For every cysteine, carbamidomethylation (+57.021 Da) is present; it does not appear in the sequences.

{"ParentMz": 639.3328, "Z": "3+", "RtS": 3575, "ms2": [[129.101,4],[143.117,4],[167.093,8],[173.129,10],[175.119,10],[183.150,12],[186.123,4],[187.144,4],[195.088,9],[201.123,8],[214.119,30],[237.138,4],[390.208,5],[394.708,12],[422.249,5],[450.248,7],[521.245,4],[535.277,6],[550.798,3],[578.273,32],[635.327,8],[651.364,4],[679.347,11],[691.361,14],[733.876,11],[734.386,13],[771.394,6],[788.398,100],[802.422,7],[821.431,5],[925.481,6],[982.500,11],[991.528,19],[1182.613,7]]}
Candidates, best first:
  VNVHGGAVSLGHPIGMSGAR (prob. 99%)
Modifications: none
Chemical formula: C81H134N28O24S
Monoisotopic mass: 1914.9846 Da
Precursor error: -4.2 ppm
Share of listed intensity explained: 89%
Cleavages seen: 14 of 19
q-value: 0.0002
Protein match: Acetyl-CoA acetyltransferase, mitochondrial (Acat1, P17764)
Position in protein: 371-390
Order taken from the database: V1-N2, G5-A7, S17-A19
Ion assignments: 175.119 y1; 390.208 y4; 521.245 y5; 578.273 y6; 691.361 y7; 788.398 y8; 394.708 y8^2; 925.481 y9; 982.500 y10; 1182.613 y12; 733.876 y16^2; 802.422 y17^2; 535.277 y17^3; 214.119 b2; 450.248 b4; 635.327 b7; 734.386 b8; 821.431 b9; 991.528 b11; 771.394 y8-NH3; 186.123 a2; 422.249 a4; 167.093 int(HG-CO); 173.129 int(SL-CO); 195.088 int(HG); 201.123 int(SL)

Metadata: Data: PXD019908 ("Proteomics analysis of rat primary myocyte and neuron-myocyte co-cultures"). The sample is from Rattus norvegicus. Sample conditions: material: neonatal cardiomyocyte and sympathetic neuron co-culture cells; treatment: co-culture with sympathetic stellate neurons. Proteins were proteolysed with trypsin. Spectra from Q Exactive.